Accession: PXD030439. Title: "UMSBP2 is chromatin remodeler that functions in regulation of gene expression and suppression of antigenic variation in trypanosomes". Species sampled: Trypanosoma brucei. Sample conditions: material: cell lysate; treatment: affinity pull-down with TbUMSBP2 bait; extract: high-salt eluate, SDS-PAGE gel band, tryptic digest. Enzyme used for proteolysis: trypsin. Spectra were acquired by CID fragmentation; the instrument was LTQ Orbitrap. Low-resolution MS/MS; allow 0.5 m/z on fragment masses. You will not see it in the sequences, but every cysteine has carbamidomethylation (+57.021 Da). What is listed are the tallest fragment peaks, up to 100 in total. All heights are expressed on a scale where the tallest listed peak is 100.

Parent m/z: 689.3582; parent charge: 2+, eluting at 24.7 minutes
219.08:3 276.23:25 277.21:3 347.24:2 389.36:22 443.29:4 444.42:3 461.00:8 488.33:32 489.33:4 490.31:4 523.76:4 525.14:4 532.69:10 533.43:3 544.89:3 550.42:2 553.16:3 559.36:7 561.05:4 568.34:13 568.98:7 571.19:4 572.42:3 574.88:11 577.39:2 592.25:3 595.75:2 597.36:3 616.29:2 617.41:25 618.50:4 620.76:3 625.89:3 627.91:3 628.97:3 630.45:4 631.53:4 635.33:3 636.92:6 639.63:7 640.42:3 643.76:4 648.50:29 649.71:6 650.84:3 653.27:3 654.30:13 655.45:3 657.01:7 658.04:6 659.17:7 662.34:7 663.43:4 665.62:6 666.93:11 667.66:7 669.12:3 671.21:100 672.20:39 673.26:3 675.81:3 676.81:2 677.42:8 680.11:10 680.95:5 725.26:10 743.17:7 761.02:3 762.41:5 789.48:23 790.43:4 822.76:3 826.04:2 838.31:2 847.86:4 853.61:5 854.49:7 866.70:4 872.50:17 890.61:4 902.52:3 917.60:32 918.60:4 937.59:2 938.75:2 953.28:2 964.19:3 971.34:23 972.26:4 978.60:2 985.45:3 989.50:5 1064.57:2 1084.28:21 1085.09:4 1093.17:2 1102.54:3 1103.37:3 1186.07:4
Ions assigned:
| m/z | ion |
|---|---|
| 276.23 | y2 |
| 389.36 | y3 |
| 443.29 | b4-H2O |
| 488.33 | y4 |
| 489.33 | y4 iso1 |
| 532.69 | y9 2+ |
| 568.34 | y10 2+ |
| 617.41 | y5 |
| 618.50 | y5 iso1 |
| 789.48 | y7 |
| 790.43 | y7 iso1 |
| 872.50 | b8-H2O |
| 917.60 | y8 |
| 918.60 | y8 iso1 |
| 989.50 | b9 |
| 1064.57 | y9 |
| 1102.54 | b10 |
| 1103.37 | b10 iso1 |
Assignment: ELAM(+15.99)QTAEVITR
Conf.: 0.99
Mods: oxidation on M4; Chemical formula: C57H100N16O21S; Calculated mass: 1376.6970 Da; Precursor error: +3.5 ppm; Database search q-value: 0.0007; Protein match: Probable eukaryotic initiation factor 4A (Tb09.160.3270, Q38F76); Residues: 105-116; Measured neutral mass: 1376.702 Da; Order not fixed by the main ion series: E1-L2, T6-A7, T11-R12